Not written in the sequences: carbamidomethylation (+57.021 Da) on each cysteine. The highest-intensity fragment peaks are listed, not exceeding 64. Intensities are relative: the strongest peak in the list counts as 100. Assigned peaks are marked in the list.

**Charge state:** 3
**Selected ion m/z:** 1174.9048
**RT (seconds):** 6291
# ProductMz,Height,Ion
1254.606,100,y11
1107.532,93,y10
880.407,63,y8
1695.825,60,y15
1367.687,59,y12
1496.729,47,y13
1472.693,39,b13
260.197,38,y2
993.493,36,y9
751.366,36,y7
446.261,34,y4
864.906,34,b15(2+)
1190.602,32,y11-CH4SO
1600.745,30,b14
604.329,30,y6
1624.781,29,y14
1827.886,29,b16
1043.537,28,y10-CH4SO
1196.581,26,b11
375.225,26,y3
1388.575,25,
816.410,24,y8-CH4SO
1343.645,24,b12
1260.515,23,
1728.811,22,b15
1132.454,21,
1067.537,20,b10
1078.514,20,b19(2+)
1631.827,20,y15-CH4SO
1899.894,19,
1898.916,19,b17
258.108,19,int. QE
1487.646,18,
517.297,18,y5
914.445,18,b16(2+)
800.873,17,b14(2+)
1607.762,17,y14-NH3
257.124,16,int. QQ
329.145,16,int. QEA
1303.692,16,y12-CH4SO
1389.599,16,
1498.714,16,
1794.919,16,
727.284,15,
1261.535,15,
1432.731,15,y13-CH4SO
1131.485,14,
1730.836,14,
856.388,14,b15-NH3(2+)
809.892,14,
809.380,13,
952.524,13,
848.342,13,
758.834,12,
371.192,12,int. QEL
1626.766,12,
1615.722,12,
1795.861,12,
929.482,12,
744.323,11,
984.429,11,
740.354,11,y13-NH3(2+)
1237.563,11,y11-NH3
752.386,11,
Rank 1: IVKPEGQEADEFEQQVAQELFNLEM(+15.99)SAADIK (high)
PTMs: oxidation on M25; Formula: C153H240N38O55S; Explained intensity: 77%; Cleavages seen: 20 of 30; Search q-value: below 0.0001; Protein: 40S ribosomal protein S7 (Esi_0055_0017, D7G463); Position in protein: 526-556; Organism: Ectocarpus siliculosus; Neutral mass: 3521.693 Da

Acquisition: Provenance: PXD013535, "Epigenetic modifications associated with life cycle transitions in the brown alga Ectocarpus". The biological material was derived from Ectocarpus siliculosus. Sample details: strain: Ec32; material: histones from isolated nuclei; extract: acid-extracted histones, SDS-PAGE gel band, protease digest. Cleaved with trypsin. Mass spectrometer: Q Exactive HF-X. Fragmentation method: HCD.